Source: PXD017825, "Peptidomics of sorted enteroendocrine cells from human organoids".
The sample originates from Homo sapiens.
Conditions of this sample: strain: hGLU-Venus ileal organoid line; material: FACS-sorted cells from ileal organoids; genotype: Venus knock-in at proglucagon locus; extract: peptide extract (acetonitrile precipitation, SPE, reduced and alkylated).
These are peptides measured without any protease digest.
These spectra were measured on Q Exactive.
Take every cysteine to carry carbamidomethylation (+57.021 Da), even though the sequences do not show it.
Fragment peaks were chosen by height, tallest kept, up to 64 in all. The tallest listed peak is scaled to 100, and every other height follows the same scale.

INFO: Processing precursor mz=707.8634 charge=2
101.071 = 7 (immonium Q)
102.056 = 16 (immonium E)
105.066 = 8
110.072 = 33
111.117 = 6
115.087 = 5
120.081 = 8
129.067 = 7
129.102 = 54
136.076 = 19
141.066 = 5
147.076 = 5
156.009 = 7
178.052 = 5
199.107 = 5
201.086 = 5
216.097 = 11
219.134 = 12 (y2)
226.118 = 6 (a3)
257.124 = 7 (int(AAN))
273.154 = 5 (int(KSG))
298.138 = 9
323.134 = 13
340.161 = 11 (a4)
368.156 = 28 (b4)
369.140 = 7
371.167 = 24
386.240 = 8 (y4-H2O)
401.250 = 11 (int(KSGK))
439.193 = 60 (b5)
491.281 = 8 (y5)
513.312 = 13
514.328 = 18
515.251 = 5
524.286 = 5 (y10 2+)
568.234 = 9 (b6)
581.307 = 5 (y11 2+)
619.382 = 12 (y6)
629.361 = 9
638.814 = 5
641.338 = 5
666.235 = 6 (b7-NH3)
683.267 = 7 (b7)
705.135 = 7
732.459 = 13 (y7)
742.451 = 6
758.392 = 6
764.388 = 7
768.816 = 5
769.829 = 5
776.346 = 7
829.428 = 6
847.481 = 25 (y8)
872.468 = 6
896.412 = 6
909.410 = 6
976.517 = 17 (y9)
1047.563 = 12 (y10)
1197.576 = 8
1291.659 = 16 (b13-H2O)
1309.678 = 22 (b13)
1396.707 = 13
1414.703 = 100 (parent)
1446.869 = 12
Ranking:
1. (-17.03)-QAANAEDIKSGKLS [confident, 99%]
Formula: C59H99N17O23; Calculated monoisotopic mass: 1413.7100 Da; Mass error: +1.6 ppm; Bond coverage: 9 of 13; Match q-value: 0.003; Species: Homo sapiens; Neutral mass: 1413.712 Da; Residues the ladder does not order: Q1-A3, S10-K12